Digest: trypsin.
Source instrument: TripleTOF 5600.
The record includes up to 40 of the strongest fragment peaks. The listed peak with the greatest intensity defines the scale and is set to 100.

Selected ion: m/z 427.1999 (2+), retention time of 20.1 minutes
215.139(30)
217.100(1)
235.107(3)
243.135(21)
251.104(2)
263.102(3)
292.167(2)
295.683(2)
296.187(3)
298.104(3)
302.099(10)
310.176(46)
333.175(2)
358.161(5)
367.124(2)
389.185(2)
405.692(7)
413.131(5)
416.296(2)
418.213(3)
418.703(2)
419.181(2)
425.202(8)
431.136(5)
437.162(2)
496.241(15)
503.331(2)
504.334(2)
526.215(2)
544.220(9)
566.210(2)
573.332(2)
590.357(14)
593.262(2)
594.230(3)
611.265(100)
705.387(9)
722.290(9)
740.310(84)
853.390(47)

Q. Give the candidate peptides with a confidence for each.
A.
#1 LEDADYK [99%]

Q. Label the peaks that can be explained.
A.
  310.176 y2
  425.202 y3
  496.241 y4
  611.265 y5
  740.310 y6
  243.135 b2
  358.161 b3
  544.220 b5
  292.167 y2-H2O
  593.262 y5-H2O
  722.290 y6-H2O
  526.215 b5-H2O
  215.139 a2
  853.390 precursor
  302.099 int. DAD